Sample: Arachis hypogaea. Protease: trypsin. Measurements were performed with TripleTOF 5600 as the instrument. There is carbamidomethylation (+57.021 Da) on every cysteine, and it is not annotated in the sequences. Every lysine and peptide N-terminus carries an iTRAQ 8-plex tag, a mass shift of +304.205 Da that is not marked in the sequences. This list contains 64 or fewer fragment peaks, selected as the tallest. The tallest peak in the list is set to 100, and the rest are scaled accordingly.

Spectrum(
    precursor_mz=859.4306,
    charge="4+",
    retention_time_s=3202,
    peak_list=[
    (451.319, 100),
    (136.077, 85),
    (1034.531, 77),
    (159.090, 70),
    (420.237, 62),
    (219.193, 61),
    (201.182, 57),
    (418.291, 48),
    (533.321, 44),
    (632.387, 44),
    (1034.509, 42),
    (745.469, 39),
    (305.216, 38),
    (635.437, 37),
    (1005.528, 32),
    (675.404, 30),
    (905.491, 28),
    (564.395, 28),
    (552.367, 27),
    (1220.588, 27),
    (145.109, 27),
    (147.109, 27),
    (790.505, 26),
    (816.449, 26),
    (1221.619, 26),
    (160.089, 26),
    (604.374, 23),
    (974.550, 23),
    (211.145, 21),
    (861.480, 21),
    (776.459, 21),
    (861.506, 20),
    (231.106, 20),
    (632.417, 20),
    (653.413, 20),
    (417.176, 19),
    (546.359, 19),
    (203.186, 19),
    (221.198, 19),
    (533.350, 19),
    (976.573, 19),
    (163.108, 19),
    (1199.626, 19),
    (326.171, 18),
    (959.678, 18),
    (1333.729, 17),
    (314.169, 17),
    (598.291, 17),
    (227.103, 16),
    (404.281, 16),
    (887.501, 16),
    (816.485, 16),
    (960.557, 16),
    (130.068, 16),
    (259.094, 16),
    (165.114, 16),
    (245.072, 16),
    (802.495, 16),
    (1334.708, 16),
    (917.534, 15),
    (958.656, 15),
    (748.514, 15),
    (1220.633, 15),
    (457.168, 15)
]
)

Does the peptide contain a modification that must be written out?
None.

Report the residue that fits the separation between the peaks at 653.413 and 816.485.
The residue mass of tyrosine (Y) is 163.063, which matches the gap of 163.072.

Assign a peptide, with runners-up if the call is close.
LQETEEWLYEDGYDETELAYTTK (99%)

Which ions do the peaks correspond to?
136.077 -> immonium Y, 159.090 -> immonium W, 314.169 -> internal-ELA, 418.291 -> b(1), 451.319 -> y(1), 546.359 -> b(2), 552.367 -> y(2), 653.413 -> y(3), 675.404 -> b(3), 776.459 -> b(4), 816.485 -> y(4), 887.501 -> y(5), 905.491 -> b(5), 1034.531 -> b(6), 1220.588 -> b(7)

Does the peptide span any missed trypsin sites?
No site was missed.

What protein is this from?
Heat shock 70 kDa protein (Ahy_A01g004742, A0A445EWY8), residues 619 to 641 (shared; other genes: 1).

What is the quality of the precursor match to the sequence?
+11.1 ppm, based on a calculated m/z of 859.4210.